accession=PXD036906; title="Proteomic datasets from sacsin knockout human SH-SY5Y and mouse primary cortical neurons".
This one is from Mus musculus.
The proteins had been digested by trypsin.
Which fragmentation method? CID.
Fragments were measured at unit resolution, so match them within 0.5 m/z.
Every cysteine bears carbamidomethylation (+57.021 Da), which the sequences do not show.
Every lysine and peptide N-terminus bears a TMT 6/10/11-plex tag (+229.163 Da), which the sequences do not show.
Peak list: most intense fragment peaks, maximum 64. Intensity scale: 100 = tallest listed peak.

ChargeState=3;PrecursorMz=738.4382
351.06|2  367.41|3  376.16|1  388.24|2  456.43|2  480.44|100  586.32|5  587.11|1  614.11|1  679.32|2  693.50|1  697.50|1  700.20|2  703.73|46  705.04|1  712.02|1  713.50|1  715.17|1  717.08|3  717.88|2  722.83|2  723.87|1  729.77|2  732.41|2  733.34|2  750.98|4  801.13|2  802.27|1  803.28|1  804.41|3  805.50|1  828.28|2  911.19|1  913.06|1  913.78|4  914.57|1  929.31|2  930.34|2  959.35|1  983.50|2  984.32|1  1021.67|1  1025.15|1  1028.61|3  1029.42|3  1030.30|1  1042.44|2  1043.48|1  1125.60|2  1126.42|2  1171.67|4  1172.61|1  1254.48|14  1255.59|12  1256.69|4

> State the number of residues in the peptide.
14 residues long.

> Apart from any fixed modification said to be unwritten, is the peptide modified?
No.

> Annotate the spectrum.
367.41 y2^2; 388.24 b2; 480.44 y4^2; 913.78 y12^2; 1042.44 b8; 1043.48 b8 iso1; 1171.67 y6; 1172.61 y6 iso1; 1254.48 b10; 1255.59 b10 iso1

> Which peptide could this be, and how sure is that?
SAPETLTLPDPEKK
Confidence: confident
Close rivals: nothing close

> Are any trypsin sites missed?
The chain stayed uncut after K13, which makes 1.